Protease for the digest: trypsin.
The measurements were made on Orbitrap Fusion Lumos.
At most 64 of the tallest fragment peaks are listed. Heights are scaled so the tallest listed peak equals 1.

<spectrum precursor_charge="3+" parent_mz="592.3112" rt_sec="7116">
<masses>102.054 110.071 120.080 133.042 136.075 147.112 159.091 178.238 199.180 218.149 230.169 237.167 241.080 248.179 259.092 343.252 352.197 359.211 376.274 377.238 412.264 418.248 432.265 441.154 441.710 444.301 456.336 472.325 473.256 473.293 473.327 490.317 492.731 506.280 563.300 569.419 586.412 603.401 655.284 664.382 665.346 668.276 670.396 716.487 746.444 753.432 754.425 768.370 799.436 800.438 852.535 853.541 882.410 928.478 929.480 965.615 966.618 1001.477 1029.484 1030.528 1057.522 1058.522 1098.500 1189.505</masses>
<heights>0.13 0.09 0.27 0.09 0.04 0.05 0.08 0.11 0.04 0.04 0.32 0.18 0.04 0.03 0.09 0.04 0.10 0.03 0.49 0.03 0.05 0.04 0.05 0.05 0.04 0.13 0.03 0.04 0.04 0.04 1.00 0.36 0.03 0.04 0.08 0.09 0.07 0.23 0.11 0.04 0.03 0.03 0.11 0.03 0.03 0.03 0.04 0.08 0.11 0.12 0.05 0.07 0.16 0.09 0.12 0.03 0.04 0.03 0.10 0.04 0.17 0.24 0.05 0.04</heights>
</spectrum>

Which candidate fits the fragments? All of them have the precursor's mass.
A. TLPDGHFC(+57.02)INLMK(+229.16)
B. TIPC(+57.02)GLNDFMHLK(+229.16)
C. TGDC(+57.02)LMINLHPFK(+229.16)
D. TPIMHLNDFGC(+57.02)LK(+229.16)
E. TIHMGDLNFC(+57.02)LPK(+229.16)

Option E, TIHMGDLNFC(+57.02)LPK(+229.16).

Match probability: 99%
Annotated peaks: 473.33 y2; 376.27 y1; 230.17 whole tag; 120.08 F immonium; 237.17 y2++; 882.41 b8; 655.28 b6; 352.20 b3; 1029.48 b9; 110.07 H immonium; 133.04 C(cam) immonium; 768.37 b7; 586.41 y3; 441.15 internal-HMGD; 441.71 b8++; 1189.51 b10; 746.44 y4